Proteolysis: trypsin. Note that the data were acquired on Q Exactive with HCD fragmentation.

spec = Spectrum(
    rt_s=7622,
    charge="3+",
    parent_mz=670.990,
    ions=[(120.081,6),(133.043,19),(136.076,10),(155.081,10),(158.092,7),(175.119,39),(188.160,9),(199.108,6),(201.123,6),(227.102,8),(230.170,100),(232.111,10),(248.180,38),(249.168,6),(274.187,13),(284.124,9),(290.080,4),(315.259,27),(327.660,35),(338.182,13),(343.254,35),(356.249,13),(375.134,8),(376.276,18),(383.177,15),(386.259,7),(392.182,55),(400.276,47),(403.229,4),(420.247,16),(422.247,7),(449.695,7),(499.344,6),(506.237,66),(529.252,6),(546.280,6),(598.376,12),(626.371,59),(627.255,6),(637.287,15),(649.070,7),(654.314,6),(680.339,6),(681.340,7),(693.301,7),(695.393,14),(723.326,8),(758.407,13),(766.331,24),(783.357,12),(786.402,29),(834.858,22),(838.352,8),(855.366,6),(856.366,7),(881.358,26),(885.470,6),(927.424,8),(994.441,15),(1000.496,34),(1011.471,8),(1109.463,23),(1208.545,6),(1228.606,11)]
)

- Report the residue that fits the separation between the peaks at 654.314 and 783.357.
  The gap amounts to 129.043; the matching residue is glutamate (E) at residue mass 129.043.

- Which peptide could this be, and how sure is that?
  [TMT6plex]-IGPEC[Carbamidomethyl]VDIDEC[Carbamidomethyl]RYR
How sure: firm
Close rivals: -

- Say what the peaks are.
  cleaved tag at 230.170 | y7++ at 506.237 | b4 at 626.371 | y5++ at 392.182 | b2 at 400.276 | y1 at 175.119 | b1 at 343.254 | y4++ at 327.660 | b7 at 1000.496 | b5 at 786.402 | a1 at 315.259 | y6-NH3 at 881.358 | y5-NH3 at 766.331 | y8-NH3 at 1109.463 | y13++ at 834.858 | immonium C(cam) at 133.043 | y7-NH3 at 994.441 | y5-H2O++ at 383.177 | y4-NH3 at 637.287 | y2 at 338.182 | a5 at 758.407 | y5 at 783.357 | a4 at 598.376 | b9 at 1228.606 | int(GP) at 155.081 | immonium Y at 136.076 | int(GPE) at 284.124 | int(C[Carbamidomethyl]VD) at 375.134 | y7 at 1011.471 | int(PE) at 227.102 | y1-NH3 at 158.092 | y10++ at 693.301 | y6++ at 449.695 | b6 at 885.470 | y4 at 654.314 | int(PE-CO) at 199.108 | y9-NH3 at 1208.545 | int(EC[Carbamidomethyl]) at 290.080